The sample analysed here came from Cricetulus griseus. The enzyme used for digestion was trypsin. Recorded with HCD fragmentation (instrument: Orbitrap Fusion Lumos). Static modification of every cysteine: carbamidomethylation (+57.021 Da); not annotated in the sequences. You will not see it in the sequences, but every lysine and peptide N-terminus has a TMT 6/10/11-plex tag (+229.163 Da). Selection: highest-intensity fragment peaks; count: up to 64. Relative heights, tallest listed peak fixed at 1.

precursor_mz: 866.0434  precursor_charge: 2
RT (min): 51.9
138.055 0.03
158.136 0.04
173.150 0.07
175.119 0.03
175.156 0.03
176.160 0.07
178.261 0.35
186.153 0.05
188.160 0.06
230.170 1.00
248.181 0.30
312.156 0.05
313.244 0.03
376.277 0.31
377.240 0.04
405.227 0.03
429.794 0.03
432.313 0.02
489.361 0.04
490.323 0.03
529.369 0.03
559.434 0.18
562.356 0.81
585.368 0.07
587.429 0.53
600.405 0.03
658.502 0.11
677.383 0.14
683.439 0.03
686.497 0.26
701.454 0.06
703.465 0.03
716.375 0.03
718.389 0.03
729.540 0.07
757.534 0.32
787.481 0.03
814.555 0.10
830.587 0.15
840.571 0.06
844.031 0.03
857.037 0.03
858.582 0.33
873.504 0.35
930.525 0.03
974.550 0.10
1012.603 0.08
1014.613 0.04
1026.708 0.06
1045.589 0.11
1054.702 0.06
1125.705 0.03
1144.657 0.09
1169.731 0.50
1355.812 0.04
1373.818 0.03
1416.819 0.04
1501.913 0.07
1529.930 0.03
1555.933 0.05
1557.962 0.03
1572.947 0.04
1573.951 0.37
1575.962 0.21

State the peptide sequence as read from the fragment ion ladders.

The 2+ precursor ion, m/z 866.0434, has neutral mass 1730.072 Da.

For the y series, read from the C-terminus and start from water plus a proton (19.018):
y1 376.277: +357.259 = K(+229.16)
y2 562.356: +186.079 = W
y3 677.383: +115.027 = D
y5 873.504: +196.121 = a gap that may be P + V (this step gives no order)
y6 974.550: +101.046 = T
y7 1045.589: +71.039 = A
y8 1144.657: +99.068 = V
From the final y ion to the whole peptide (MH+): 586.42 = K(+229.16) with the terminal +229.16

The b series is read from the N-terminus and starts from a proton (1.007):
b1 587.429: +586.422 = K(+229.16) with the terminal +229.16
b2 686.497: +99.068 = V
b3 757.534: +71.037 = A
b4 858.582: +101.048 = T
b6 1054.702: +196.120 = a gap that may be P + V (this step gives no order)
b7 1169.731: +115.029 = D
b8 1355.812: +186.081 = W
Gap from the last b ion to MH+ - H2O: 357.26 = K(+229.16)

So far the sequence reads KVAT[196.120 Da]DWK, with masses in place of the unread parts.

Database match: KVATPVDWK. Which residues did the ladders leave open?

196.120 Da is PV, whose residues add up to 196.121.
The peptide's calculated mass is 1730.070 Da.

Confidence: 99%
Fragment annotation: cleaved tag at 230.170, internal PVD at 312.156, y1 at 376.277, b4 2+ at 429.794, a1 at 559.434, y2 at 562.356, b7 2+ at 585.368, b1 at 587.429, a2 at 658.502, y3 at 677.383, b2 at 686.497, a3 at 729.540, b3 at 757.534, a4 at 830.587, b4-H2O at 840.571, prec-H2O 2+ at 857.037, b4 at 858.582, y5 at 873.504, y6 at 974.550, a6 at 1026.708, y7 at 1045.589, b6 at 1054.702, y8 at 1144.657, b7 at 1169.731, b8 at 1355.812